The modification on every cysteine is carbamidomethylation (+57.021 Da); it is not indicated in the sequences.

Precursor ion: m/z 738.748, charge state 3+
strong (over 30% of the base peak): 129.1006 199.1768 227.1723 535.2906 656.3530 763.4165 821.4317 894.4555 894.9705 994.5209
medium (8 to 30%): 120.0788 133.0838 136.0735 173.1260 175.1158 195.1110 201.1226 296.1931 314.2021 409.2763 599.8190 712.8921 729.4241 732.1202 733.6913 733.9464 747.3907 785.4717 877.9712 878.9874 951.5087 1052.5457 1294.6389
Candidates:
#1 LISIFDTLIEPCAISRPIR	90%
Monoisotopic mass: 2213.2242 Da; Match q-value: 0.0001; Observed mass: 2213.222 Da; Stretches of unproven order: F5-D6, I9-E10, P11-I18
Peaks accounted for: 175.1158 -> y1 | 535.2906 -> y9^2 | 656.3530 -> y11^2 | 712.8921 -> y12^2 | 763.4165 -> y13^2 | 894.4555 -> y15^2 | 994.5209 -> y17^2 | 227.1723 -> b2 | 314.2021 -> b3 | 1052.5457 -> y9-NH3 | 296.1931 -> b3-H2O | 409.2763 -> b4-H2O | 199.1768 -> a2 | 120.0788 -> imm F

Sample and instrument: The sample was taken from Arabidopsis thaliana. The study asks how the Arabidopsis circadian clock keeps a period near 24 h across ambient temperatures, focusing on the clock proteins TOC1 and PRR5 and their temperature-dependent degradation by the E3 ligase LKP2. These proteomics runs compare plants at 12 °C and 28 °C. The digesting enzyme was trypsin. Instrument: Orbitrap Exploris 480, HCD.